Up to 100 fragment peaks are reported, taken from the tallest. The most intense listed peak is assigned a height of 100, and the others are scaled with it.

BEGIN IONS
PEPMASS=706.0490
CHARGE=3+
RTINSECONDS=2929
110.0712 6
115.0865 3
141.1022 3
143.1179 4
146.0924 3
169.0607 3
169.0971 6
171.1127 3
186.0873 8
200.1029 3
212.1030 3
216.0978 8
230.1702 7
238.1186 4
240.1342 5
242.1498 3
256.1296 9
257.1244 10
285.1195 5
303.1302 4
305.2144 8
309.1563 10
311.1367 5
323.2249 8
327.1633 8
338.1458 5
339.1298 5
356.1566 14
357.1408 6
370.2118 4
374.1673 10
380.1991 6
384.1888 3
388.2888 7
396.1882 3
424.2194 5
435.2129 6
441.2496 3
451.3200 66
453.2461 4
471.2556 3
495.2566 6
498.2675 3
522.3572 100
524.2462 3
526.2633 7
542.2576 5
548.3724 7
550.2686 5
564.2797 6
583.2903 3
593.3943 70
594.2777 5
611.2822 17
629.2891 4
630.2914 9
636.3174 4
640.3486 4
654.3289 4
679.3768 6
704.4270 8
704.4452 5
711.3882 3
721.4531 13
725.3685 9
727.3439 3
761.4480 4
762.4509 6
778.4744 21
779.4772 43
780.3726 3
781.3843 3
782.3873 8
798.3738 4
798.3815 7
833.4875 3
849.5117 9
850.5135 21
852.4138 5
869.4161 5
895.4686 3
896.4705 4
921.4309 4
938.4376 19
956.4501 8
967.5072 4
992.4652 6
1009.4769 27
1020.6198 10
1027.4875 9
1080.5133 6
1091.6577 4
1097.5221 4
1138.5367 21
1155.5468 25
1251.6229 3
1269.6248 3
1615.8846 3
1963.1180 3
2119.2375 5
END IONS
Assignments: 141.1022 -> int AP-CO, 143.1179 -> int GL-CO, 169.0971 -> int AP, 171.1127 -> int GL, 186.0873 -> int GQ, 200.1029 -> int QA, 216.0978 -> b2, 238.1186 -> int SAP-H2O, 240.1342 -> int APA, 242.1498 -> int AGL, 256.1296 -> int SAP, 257.1244 -> int AGQ, 285.1195 -> b3-H2O, 303.1302 -> b3, 305.2144 -> intact tag, 356.1566 -> b4-H2O, 357.1408 -> b4-NH3, 374.1673 -> b4, 424.2194 -> int PASPA, 451.3200 -> y1, 495.2566 -> int PASPAA, 522.3572 -> y2, 524.2462 -> b6-H2O, 542.2576 -> b6, 593.3943 -> y3, 611.2822 -> b7-H2O, 629.2891 -> b7, 704.4270 -> y4-NH3, 721.4531 -> y4, 761.4480 -> y5-NH3, 778.4744 -> y5, 849.5117 -> y6, 1097.5221 -> b13
Ranking: {"QSSAPASPAASAAGLAGQAAK[TMTpro]": "99%"}
Modifications: a TMTpro tag on K21
Theoretical neutral mass: 2115.1245 Da
Share of listed intensity explained: 49%
Cleavages seen: 12 of 20
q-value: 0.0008
Protein match: Calcium/calmodulin-dependent protein kinase type II subunit gamma (Camk2g, P11730)
Location: 319-339
Taxon: Rattus norvegicus
Order taken from the database: Q1-S2, P5-A6, P8-A13, G14-L15

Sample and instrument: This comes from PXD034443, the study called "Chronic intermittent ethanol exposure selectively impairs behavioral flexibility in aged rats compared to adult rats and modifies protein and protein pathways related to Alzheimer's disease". Taxonomy: Rattus norvegicus. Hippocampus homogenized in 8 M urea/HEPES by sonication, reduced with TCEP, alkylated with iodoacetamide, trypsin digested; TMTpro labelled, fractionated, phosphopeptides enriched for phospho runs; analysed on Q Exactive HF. The proteins underwent trypsin digestion. Instrument = Q Exactive HF.